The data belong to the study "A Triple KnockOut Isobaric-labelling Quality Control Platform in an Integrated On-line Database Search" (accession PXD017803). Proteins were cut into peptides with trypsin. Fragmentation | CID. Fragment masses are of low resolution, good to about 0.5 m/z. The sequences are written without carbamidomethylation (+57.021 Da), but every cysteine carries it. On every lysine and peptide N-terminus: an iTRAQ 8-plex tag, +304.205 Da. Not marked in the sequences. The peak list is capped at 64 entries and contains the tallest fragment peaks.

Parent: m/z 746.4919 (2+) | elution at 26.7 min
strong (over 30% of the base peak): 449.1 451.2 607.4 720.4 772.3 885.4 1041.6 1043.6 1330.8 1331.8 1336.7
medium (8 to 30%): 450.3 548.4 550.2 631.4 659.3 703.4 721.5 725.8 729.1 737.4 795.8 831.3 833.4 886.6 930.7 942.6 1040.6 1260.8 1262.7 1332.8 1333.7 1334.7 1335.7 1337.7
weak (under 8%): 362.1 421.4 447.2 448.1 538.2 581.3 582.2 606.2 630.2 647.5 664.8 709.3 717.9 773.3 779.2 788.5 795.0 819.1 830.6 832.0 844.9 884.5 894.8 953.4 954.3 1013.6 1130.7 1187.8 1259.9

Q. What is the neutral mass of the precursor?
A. Result 1490.969 Da; calc: (m/z − 1.00728) × 2.

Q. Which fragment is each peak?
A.
mz,ion
451.2,y1+ +K
550.2,y2+ +V
607.4,y3+ +G
720.4,y4+ +I
833.4,y5+ +L
1043.6,y7+ +PL
1130.7,y8+ +S
362.1,b1+ +G
449.1,b2+ +S
659.3,b4+ +PL
772.3,b5+ +L
885.4,b6+ +I
942.6,b7+ +G
1041.6,b8+ +V
703.4,y4-NH3+
1013.6,a8+
737.4,precursor-H2O++
450.3,b2+ isotope
721.5,y4+ isotope
773.3,b5+ isotope

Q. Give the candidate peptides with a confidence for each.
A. {"GSPLLIGVK": 0.99}